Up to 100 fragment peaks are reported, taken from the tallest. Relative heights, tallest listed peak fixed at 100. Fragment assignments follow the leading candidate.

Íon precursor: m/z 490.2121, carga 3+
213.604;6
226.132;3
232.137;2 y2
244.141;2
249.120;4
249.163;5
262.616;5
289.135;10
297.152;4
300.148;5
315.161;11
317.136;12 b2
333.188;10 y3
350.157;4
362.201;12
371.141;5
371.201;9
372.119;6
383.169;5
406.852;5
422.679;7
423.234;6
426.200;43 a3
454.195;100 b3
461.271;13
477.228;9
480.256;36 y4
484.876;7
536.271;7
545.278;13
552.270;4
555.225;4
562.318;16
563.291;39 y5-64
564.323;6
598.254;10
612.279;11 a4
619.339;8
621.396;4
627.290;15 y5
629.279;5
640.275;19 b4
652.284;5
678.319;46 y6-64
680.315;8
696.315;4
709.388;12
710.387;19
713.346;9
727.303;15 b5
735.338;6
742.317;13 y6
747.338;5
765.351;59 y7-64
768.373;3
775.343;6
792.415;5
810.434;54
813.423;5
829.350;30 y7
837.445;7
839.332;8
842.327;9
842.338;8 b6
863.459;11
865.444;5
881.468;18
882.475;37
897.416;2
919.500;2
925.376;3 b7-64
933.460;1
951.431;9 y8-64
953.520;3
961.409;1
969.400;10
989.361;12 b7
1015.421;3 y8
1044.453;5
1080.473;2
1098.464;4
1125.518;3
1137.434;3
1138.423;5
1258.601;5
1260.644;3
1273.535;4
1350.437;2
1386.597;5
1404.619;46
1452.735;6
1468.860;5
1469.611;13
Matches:
1. RC(cam)HWSDM(ox)FTGR [99%]
Mass error: +0.6 ppm | Intensity explained: 45% | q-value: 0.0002 | Source protein: Ran GTPase-activating protein 1 (Rangap1, P46061) | Organism: Mus musculus

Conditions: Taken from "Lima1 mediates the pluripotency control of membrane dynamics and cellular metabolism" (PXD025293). The sample comes from Mus musculus. Experimental condition: treatment: proximity-dependent biotinylation of Lima1 interactors; extract: anti-biotin antibody enrichment of biotinylated peptides. The enzyme used for digestion was trypsin. The instrument in this experiment was timsTOF Pro. The software merged each recognised isotope cluster into one peak at charge 1.